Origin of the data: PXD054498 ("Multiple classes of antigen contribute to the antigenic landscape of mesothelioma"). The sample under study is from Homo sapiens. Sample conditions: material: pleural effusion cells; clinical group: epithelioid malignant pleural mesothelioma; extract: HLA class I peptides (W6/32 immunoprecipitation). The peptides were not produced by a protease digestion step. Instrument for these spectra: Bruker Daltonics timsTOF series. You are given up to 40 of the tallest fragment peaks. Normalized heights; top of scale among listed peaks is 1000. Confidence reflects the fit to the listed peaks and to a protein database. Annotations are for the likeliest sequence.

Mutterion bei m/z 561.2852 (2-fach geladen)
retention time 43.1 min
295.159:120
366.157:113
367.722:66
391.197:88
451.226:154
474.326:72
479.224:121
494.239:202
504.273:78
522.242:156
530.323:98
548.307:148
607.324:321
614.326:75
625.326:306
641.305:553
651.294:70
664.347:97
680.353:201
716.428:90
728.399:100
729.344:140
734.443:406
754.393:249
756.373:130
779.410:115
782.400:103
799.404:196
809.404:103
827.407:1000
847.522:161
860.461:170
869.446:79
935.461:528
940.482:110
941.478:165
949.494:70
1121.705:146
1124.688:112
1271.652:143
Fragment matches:
* 295.159 = y2 +LY
* 935.461 = y7
* 625.326 = b5
* 756.373 = b6 +M
* 827.407 = b7 +A
* 940.482 = b8 +L
* 479.224 = y4-H2O
* 607.324 = b5-H2O
* 809.404 = b7-H2O
* 799.404 = a7
* 494.239 = int KYMA
ID: SVFKYMALY - 99%
Calculated monoisotopic mass: 1120.5627 Da
Bonds covered: 5 of 8
Source protein: Polyamine-transporting ATPase 13A2 (ATP13A2, Q9NQ11)
Species: Homo sapiens
Measured neutral mass: 1120.556 Da
Order taken from the database: S1-V2, F3-Y5